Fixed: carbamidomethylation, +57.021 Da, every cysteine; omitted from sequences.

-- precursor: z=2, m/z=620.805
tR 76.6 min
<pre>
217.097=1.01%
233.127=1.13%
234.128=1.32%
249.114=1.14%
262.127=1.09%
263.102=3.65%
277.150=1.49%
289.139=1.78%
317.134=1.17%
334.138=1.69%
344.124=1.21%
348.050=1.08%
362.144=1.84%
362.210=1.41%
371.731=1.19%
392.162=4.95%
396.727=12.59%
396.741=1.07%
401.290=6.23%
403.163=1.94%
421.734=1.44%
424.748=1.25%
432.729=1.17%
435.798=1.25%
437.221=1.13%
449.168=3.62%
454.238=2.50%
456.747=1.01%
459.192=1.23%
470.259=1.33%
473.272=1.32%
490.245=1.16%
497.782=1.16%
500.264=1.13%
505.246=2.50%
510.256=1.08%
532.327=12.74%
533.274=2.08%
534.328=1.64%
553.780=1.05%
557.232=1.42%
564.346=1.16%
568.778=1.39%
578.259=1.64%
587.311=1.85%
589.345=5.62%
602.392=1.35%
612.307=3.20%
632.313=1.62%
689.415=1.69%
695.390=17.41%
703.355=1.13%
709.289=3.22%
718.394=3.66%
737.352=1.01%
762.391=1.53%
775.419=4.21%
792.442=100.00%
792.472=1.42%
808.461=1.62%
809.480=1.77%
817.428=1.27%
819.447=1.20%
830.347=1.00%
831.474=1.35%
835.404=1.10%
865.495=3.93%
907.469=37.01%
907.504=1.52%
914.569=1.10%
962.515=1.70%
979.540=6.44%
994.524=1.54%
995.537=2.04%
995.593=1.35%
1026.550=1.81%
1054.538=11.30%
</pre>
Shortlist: {"DAFDPYMIVR(+14.02)": 0.85, "anything else": 0.15}
Mods: methylation on R10
Calculated mass: 1239.5958 Da
Matched intensity: 69%
Backbone bonds with an ion: 6 of 9
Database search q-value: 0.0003
Precursor neutral mass: 1239.595 Da
Marked peaks:
263.10  int. FD
334.14  b3+
392.16  int. PYM
396.73  y6++
401.29  y3+
449.17  b4+
454.24  y7++
505.25  int. PYMI
532.33  y4+
695.39  y5+
709.29  b6+
775.42  y6-NH3+
792.44  y6+
907.47  y7+
1054.54  y8+

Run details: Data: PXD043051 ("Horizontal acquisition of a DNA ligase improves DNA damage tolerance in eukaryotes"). Sample: Adineta vaga. Sample details: material: whole animal soluble protein extract. Peptides were generated by digestion with trypsin. Instrument for these spectra: timsTOF Pro.